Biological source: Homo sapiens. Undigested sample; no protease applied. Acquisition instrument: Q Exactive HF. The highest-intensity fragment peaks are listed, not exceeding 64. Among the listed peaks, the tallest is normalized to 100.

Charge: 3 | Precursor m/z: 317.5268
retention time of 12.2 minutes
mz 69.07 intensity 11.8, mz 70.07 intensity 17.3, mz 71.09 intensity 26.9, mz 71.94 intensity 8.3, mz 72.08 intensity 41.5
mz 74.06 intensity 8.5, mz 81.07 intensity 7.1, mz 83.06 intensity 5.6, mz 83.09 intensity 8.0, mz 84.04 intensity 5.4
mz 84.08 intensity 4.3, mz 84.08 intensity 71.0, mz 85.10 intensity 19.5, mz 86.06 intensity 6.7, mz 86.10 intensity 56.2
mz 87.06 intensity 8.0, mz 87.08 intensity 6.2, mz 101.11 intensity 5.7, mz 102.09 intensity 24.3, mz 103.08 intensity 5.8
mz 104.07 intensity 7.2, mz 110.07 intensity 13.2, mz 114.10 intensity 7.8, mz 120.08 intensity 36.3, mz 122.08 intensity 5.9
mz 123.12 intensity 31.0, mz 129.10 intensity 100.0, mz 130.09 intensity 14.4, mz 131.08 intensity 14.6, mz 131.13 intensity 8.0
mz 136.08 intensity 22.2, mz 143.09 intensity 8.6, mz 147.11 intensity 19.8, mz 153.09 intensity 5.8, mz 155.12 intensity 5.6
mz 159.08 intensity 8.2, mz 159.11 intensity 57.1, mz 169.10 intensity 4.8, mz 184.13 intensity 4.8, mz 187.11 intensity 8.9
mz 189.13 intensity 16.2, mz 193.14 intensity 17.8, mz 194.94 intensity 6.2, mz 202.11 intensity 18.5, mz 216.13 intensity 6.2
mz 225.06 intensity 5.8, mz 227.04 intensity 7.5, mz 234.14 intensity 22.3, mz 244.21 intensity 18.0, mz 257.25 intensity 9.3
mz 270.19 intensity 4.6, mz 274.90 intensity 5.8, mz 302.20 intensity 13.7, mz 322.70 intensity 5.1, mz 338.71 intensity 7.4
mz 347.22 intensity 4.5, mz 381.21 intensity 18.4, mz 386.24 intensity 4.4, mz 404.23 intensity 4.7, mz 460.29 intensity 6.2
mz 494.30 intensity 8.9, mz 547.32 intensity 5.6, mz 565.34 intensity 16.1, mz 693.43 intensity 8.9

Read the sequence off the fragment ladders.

Precursor at m/z 317.5268 and 3+, hence neutral mass 949.559 Da.

y ladder, read from the C-terminal end, beginning with water plus a proton (19.018):
y1 147.11: +128.09 = K
y2 234.14: +87.03 = S
y3 381.21: +147.07 = F
y4 494.30: +113.09 = L/I
y5 565.34: +71.04 = A
y6 693.43: +128.09 = K
MH+ - last y ion: 257.14 = a gap (could be A + W, or E + K, or R + T, in either order)

Series: b; read from: N-terminus; start: a proton (1.007):
b2 159.08: +158.07 = a gap (could be A + S, or G + T, in either order)
b4 386.24: +227.16 = a gap (could be K + V, in either order)

Joining the ladders at b 159.08 and y 693.43: 99.06 = V

These singly charged ions give only part of the sequence: {158.07}VKALFSK. L is written for L/I.

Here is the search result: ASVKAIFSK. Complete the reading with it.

158.07: AS, 158.069 by calculation
Whole peptide: calculated 949.560 Da, measured 949.559.

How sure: 99%
Marked peaks: 147.11 (y1 +K); 74.06 (y1++); 234.14 (y2 +S); 381.21 (y3 +F); 494.30 (y4 +I); 565.34 (y5 +A); 693.43 (y6 +K); 347.22 (y6++); 159.08 (b2 +AS); 386.24 (b4 +VK); 129.10 (y1-H2O); 130.09 (y1-NH3); 216.13 (y2-H2O); 547.32 (y5-H2O); 338.71 (y6-NH3++); 131.08 (a2); 460.29 (int KAIF); 72.08 (immonium V); 84.08 (immonium K-NH3); 86.10 (immonium L/I); 101.11 (immonium K); 120.08 (immonium F)